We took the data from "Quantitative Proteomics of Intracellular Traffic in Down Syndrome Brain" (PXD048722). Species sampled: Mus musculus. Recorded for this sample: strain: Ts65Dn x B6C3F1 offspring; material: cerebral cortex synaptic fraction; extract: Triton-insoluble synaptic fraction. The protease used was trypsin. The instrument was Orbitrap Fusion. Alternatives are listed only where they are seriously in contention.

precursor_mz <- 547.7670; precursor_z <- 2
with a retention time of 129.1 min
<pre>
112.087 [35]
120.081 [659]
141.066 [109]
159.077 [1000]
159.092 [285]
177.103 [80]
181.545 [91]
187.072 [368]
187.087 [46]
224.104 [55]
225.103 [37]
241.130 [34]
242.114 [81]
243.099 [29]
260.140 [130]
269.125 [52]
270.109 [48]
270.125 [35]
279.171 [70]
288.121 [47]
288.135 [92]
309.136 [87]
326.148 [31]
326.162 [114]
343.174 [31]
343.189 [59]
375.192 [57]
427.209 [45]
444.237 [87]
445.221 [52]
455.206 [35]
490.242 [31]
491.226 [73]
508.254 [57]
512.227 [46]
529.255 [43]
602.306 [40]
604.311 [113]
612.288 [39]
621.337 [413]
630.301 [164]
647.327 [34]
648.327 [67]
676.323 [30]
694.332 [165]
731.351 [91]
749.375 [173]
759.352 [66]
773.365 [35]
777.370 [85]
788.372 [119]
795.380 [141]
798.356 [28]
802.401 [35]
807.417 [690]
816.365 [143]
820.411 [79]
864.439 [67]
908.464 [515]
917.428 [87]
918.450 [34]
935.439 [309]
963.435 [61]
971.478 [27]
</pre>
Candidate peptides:
1. DATWREGFL, almost certain
Calculated mass: 1093.5193 Da
From protein: Septin 8 (Septin8, B1AQZ0)
Residues: 476-484
Annotated peaks:
112.09  immonium R-NH3
120.08  immonium F
159.08  a(2)
159.09  immonium W
187.07  b(2)
260.14  TW-CO internal
270.11  b(3)-H2O
270.13  TW-H2O internal
279.17  y(2)
288.12  b(3)
288.14  TW internal
343.17  REG internal
343.19  WR internal
444.24  TWR internal
490.24  REGF internal
529.26  WREG internal
602.31  a(5)
604.31  y(5)-NH3
612.29  b(5)-H2O
621.34  y(5)
630.30  b(5)
788.37  a(7)
798.36  b(7)-H2O
807.42  y(6)
816.37  b(7)
908.46  y(7)
935.44  a(8)
963.44  b(8)